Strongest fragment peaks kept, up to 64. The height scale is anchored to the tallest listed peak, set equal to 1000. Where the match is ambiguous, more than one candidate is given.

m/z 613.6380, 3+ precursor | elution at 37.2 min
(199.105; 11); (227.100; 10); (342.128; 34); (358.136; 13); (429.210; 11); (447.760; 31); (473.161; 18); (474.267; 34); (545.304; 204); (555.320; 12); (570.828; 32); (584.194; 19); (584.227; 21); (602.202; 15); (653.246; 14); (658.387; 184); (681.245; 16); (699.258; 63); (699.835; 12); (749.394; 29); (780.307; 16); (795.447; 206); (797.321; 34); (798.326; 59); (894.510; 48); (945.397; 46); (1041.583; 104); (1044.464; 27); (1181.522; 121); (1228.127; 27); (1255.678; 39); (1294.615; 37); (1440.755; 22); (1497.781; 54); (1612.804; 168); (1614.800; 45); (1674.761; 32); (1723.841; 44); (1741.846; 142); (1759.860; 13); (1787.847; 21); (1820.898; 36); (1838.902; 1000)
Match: PEDGGQDVFVHIAAVER, near certain, 99%
Modifications: none
Elemental formula: C80H123N23O27
Theoretical neutral mass: 1837.8959 Da
Backbone bonds with an ion: 12 of 16
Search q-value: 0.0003
Protein's organism: Caulobacter vibrioides
Neutral mass: 1837.892 Da
Termini: one end was not made by the enzyme
Fragment ions: 474.267 y4, 545.304 y5, 658.387 y6, 795.447 y7, 894.510 y8, 447.760 y8++, 1041.583 y9, 570.828 y10++, 1255.678 y11, 1440.755 y13, 1497.781 y14, 749.394 y14++, 1612.804 y15, 1741.846 y16, 227.100 b2, 342.128 b3, 584.227 b6, 699.258 b7, 798.326 b8, 945.397 b9, 1044.464 b10, 1181.522 b11, 1294.615 b12, 1723.841 y16-H2O, 681.245 b7-H2O, 780.307 b8-H2O, 199.105 a2, 1838.902 p, 358.136 DGGQ internal

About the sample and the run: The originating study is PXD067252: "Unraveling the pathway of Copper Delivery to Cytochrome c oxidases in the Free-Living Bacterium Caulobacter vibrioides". Derived from Caulobacter vibrioides NA1000. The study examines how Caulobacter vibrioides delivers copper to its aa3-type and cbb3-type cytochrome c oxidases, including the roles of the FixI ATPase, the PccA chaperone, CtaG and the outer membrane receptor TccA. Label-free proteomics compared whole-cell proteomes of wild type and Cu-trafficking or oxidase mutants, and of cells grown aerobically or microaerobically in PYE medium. Sample details: strain: NA1000; material: whole cells. The proteins were cleaved with trypsin. Instrument for these spectra: timsTOF Pro.